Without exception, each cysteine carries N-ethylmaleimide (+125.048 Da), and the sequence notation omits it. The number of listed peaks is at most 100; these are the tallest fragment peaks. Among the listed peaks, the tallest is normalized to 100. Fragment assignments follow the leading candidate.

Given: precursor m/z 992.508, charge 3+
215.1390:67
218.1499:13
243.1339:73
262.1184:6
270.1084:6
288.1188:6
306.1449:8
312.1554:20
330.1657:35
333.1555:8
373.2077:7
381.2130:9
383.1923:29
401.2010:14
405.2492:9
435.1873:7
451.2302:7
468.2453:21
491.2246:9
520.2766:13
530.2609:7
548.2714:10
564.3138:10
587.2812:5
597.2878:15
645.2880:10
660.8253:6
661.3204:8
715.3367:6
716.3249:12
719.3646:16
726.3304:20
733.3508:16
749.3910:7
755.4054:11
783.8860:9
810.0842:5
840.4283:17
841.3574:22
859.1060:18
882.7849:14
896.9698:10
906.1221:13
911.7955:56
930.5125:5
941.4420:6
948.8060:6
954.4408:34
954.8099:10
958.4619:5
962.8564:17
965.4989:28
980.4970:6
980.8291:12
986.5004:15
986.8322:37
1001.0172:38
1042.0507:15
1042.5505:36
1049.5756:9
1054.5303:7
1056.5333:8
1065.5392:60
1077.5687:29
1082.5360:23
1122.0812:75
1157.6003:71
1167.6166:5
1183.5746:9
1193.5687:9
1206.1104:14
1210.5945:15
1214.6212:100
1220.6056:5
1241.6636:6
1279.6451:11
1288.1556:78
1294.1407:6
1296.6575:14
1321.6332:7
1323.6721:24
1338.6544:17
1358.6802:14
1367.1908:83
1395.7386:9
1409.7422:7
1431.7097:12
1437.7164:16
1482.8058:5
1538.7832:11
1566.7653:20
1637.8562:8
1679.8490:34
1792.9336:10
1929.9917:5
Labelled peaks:
218.1499: y2+
381.2130: y3+
468.2453: y4+
597.2878: y5+
726.3304: y6+
841.3574: y7+
954.4408: y8+
1082.5360: y9+
1210.5945: y10+
1338.6544: y11+
1437.7164: y12+
719.3646: y12++
1566.7653: y13+
783.8860: y13++
1679.8490: y14+
840.4283: y14++
1792.9336: y15+
896.9698: y15++
1929.9917: y16+
965.4989: y16++
1001.0172: y17++
1065.5392: y18++
1122.0812: y19++
1157.6003: y20++
1214.6212: y21++
1288.1556: y22++
1323.6721: y23++
882.7849: y23+++
1367.1908: y24++
911.7955: y24+++
1431.7097: y25++
954.8099: y25+++
243.1339: b2+
330.1657: b3+
401.2010: b4+
548.2714: b5+
733.3508: b7+
1183.5746: b11+
1296.6575: b12+
1409.7422: b13+
1538.7832: b14+
1637.8562: b15+
1193.5687: y10-NH3+
1321.6332: y11-NH3+
660.8253: y11-H2O++
661.3204: y11-NH3++
1056.5333: y18-H2O++
1206.1104: y21-NH3++
1358.6802: y24-NH3++
312.1554: b3-H2O+
383.1923: b4-H2O+
530.2609: b5-H2O+
645.2880: b6-NH3+
715.3367: b7-H2O+
716.3249: b7-NH3+
215.1390: a2+
373.2077: a4+
520.2766: a5+
986.5004: precursor-H2O+++
986.8322: precursor-NH3+++
262.1184: internal FN
270.1084: internal ESA-H2O
288.1188: internal ESA
306.1449: internal SAF
333.1555: internal AFN
435.1873: internal ESAF
451.2302: internal LEAH
Potential peptides: {"LESAFNALEAHIIEVQQKLDEESYAK": "99%"}
Monoisotopic mass: 2974.4924 Da
Backbone bonds with an ion: 24 of 25
From protein: Hypoxia up-regulated protein 1 (Grp170, O46067)
Taxon: Drosophila melanogaster
Neutral mass: 2974.502 Da

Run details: Organism: Drosophila melanogaster. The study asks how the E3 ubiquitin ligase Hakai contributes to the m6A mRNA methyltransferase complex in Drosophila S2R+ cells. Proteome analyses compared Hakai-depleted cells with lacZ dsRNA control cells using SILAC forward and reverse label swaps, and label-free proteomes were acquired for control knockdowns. Sample conditions: strain: S2R+; material: cells; genotype: control knockdown (lacZ dsRNA). The proteins were cleaved with trypsin. Fragment spectra were generated by HCD and measured on Q Exactive Plus.